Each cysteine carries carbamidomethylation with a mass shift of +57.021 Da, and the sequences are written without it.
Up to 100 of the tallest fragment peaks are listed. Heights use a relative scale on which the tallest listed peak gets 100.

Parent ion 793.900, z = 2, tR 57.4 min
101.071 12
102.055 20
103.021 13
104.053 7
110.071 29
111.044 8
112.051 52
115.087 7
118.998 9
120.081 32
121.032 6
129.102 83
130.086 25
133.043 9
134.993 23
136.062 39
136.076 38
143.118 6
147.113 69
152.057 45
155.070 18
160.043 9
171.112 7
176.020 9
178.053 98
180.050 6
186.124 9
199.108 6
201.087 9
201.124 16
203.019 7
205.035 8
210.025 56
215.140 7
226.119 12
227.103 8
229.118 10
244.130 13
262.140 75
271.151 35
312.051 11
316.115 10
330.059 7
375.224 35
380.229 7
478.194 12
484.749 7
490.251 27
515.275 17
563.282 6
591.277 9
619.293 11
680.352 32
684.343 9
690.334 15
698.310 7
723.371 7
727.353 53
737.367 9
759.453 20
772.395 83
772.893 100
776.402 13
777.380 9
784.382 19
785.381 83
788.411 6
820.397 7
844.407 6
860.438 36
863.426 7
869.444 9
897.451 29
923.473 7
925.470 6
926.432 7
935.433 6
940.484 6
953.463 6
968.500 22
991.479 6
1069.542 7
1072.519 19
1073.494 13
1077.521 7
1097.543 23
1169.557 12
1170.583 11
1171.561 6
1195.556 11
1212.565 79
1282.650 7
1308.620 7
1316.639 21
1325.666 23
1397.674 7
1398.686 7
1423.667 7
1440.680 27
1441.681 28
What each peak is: 147.11 y1 | 262.14 y2 | 375.22 y3 | 490.25 y4 | 619.29 y5 | 690.33 y6 | 860.44 y8 | 1072.52 y10 | 1316.64 y12 | 271.15 b2 | 515.28 b4 | 727.35 b6 | 784.38 b7 | 897.45 b8 | 968.50 b9 | 484.75 b9^2 | 1097.54 b10 | 1212.57 b11 | 1440.68 b13 | 129.10 y1-18 | 130.09 y1-17 | 244.13 y2-18 | 1308.62 b12-17 | 1069.54 a10 | 785.38 parent-17^2 | 316.12 int. AED | 102.06 immonium E | 120.08 immonium F | 1441.68 b13 isotope
Match: [Carbamyl]-ARPFPDGLAEDIDK
Probability: 0.75
Close rivals: another sequence or form - 0.25
Neutral mass: 1585.785 Da

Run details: The sample was sourced from Homo sapiens. Experimental condition: genotype: CPE knockout. Peptides were produced with trypsin as the protease. These spectra were measured on Orbitrap Exploris 480.